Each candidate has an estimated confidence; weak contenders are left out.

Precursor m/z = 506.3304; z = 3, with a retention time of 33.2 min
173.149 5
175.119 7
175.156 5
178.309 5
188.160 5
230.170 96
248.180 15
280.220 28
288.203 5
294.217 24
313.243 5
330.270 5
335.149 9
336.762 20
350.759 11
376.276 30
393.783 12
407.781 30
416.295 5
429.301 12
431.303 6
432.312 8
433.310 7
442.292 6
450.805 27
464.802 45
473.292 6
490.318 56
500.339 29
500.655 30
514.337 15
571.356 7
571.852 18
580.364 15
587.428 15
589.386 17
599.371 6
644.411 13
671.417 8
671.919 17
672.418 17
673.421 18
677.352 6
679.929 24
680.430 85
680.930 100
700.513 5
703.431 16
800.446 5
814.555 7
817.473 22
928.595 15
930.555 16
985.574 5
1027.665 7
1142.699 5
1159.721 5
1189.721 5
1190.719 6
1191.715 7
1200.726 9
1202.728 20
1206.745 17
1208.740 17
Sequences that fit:
1. [TMT6plex]-K[TMT6plex]INNVNK[TMT6plex] [99%]
Chemical formula: C59[13C]12H124N15[15N]3O17; Share of listed intensity explained: 42%; Cleavages seen: 6 of 6; Protein match: Alpha-actinin-4 (Actn4, P57780); Position in protein: 109-115; Organism: Mus musculus; Neutral mass: 1515.969 Da; Order not shown by the fragments: none
Ion assignments: 230.170 [cleaved tag], 490.318 [y2], 464.802 [b4(2+)], 407.781 [b3(2+)], 500.655 [parent-17(3+)], 376.276 [y1], 294.217 [b1(2+)], 817.473 [y5], 589.386 [y3], 703.431 [y4], 930.555 [y6], 928.595 [b4], 587.428 [b1], 514.337 [b5(2+)], 350.759 [b2(2+)], 814.555 [b3], 1027.665 [b5], 571.356 [b6(2+)], 473.292 [y2-17], 800.446 [y5-17], 700.513 [b2]

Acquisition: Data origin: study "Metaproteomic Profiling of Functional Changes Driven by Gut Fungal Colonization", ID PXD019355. Species sampled: Mus musculus. Conditions of this sample: material: jejunal tissue. Digested with trypsin. Setup: Orbitrap Fusion Lumos, HCD.